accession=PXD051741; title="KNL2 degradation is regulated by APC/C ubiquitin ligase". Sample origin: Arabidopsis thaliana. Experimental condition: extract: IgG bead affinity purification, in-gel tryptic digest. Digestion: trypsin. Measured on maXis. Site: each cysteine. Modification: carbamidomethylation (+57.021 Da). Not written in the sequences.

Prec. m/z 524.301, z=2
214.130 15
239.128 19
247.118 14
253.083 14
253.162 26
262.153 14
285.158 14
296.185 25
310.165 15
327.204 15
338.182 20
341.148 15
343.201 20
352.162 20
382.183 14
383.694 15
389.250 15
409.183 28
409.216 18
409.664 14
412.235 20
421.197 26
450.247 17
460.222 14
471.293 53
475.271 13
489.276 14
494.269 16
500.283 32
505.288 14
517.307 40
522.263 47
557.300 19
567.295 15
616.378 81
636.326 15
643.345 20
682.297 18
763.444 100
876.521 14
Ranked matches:
1. GNIFVQTLR (confidence 0.99)
Modifications: none; Theoretical neutral mass: 1046.5873 Da; Share of listed intensity explained: 32%; Order not fixed by the main ion series: G1-N2, T7-R9
Peak identities:
- b3, 285.158
- y3, 389.250
- y4-NH3, 500.283
- y4, 517.307
- y5, 616.378
- y6, 763.444
- y7, 876.521